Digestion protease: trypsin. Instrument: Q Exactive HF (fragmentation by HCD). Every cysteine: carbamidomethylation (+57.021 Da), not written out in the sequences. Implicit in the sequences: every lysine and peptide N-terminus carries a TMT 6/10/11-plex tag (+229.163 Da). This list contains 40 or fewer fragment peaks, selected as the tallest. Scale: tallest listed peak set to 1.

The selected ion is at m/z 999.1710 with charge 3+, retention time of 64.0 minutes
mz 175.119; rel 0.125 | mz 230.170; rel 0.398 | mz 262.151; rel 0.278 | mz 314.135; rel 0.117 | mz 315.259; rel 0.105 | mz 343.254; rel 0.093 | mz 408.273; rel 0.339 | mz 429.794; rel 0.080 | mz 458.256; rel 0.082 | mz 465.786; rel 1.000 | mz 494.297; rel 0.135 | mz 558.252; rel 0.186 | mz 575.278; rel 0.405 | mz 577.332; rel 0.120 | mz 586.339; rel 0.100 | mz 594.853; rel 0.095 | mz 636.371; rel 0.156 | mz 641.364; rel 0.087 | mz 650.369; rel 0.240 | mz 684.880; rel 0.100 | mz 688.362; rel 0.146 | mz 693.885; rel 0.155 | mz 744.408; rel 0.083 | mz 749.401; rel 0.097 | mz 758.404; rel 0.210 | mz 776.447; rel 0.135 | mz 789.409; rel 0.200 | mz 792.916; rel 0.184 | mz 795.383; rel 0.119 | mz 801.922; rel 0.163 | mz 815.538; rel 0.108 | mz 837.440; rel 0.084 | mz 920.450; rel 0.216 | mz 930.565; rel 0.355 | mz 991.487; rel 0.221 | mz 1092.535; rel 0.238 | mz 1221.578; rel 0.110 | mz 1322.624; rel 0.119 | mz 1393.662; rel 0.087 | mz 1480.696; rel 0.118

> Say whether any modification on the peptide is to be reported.
None to report.

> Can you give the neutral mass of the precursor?
Computed: 2994.491 Da. Method: (m/z − 1.00728) × 3.

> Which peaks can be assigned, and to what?
b4^2 (465.786), y5 (575.278), tag ion (230.170), b4 (930.565), b3^2 (408.273), y2 (262.151), b8^2 (650.369), y10 (1092.535), y9 (991.487), y8 (920.450), b10^2 (758.404), y7 (789.409), y5-NH3 (558.252), b11-H2O^2 (792.916), b11^2 (801.922), b9^2 (693.885), y6 (688.362), b5^2 (494.297), y1 (175.119), b7-H2O^2 (577.332), y12 (1322.624), y14 (1480.696), int PSE (314.135), y11 (1221.578), b3 (815.538), a1 (315.259), b7^2 (586.339), b9-H2O^2 (684.880), b10-H2O^2 (749.401), b1 (343.254), y13 (1393.662), b8-H2O^2 (641.364), b12^2 (837.440)

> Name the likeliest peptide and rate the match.
IKDDGPSQSESATETAMTLPSESR (0.99)

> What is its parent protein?
Leucine-rich repeat-containing protein 40 (LRRC40, Q9H9A6), residues 369 to 392.

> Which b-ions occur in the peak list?
b1, b3, b4, b5, b7, b8, b9, b10, b11 and b12.

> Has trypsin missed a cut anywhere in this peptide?
Cleavage did not occur after K2; the total is 1.

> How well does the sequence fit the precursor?
The calculated m/z comes out at 999.1692, for an error of +1.8 ppm.